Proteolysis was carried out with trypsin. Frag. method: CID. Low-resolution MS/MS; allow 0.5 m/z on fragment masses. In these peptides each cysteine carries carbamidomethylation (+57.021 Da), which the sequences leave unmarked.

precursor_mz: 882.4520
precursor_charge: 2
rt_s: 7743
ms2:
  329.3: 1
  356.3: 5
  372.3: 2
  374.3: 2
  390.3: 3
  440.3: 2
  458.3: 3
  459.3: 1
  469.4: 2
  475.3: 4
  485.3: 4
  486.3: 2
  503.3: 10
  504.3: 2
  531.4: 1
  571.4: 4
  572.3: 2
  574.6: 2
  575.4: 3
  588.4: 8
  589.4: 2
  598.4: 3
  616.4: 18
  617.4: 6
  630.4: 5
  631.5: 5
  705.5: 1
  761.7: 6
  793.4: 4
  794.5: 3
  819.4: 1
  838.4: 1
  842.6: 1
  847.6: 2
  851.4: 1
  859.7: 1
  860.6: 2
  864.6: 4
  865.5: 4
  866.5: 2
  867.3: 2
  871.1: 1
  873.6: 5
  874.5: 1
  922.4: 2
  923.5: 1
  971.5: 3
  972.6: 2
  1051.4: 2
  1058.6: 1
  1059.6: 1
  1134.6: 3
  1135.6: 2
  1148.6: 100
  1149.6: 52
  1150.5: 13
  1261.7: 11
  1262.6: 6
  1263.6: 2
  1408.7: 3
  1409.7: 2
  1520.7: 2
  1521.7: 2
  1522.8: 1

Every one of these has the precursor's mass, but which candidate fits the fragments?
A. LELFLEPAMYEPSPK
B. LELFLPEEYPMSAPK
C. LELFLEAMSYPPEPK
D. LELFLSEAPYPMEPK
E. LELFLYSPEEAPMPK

LELFLPEEYPMSAPK, labeled B. Count of matched b and y ions: 14 for A, 17 for B, 11 for C, 13 for D and 12 for E.

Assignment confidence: secure, 99%
Peak labels:
- y10, 1148.6
- y10 isotope, 1149.6
- b5, 616.4
- y11, 1261.7
- b4, 503.3
- a5, 588.4
- y13 2+, 761.7
- y11 isotope, 1262.6
- b5 isotope, 617.4
- y6, 630.4
- b3, 356.3
- precursor-H2O 2+, 873.6
- b4-H2O, 485.3
- a4, 475.3
- y7, 793.4
- b5-H2O, 598.4
- b8, 971.5
- y12, 1408.7
- b9, 1134.6
- y12 isotope, 1409.7
- b4 isotope, 504.3
- b9 isotope, 1135.6
- b4-H2O isotope, 486.3
- b8 isotope, 972.6
- b13, 1520.7
- b13 isotope, 1521.7